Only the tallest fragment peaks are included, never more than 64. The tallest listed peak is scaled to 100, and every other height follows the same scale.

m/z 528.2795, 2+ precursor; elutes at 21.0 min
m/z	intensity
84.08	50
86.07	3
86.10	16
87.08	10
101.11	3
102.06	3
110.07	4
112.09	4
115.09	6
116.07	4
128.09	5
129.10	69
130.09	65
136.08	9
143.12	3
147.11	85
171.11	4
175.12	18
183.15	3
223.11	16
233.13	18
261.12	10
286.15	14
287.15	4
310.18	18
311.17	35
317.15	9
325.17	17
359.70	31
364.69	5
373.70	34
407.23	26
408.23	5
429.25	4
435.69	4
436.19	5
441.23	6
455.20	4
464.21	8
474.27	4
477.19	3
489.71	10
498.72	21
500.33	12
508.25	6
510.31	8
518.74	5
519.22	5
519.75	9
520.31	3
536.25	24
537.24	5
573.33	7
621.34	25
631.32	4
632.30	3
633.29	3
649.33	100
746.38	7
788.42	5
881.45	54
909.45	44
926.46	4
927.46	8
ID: SYRELPYK (confidence 0.99)
PTMs: none; Formula: C49H74N12O14; Theoretical neutral mass: 1054.5447 Da; Share of listed intensity explained: 73%; Backbone bonds with an ion: 4 of 7; Measured neutral mass: 1054.544 Da
Peak assignments: 84.08 = imm. K-NH3, 86.10 = imm. L/I, 101.11 = imm. K, 102.06 = imm. E, 112.09 = imm. R-NH3, 129.10 = y1-H2O, 130.09 = y1-NH3, 136.08 = imm. Y, 147.11 = y1, 223.11 = a2, 233.13 = internal PY-CO, 261.12 = internal PY, 286.15 = internal RE, 310.18 = y2, 325.17 = b5++, 364.69 = b6-H2O++, 373.70 = b6++, 407.23 = y3, 508.25 = a4, 519.22 = b4-NH3, 520.31 = y4, 536.25 = b4, 621.34 = a5, 631.32 = b5-H2O, 632.30 = b5-NH3, 649.33 = b5, 746.38 = b6, 788.42 = y6-NH3, 881.45 = a7, 909.45 = b7

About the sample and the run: Sampled organism(s): Frankia alni ACN14a. Proteins briefly run into SDS-PAGE, excised as a single band, trypsin-digested; peptides analysed by nanoLC-MS/MS on a Q Exactive HF. The sample: strain: ACN14a. Digest: trypsin.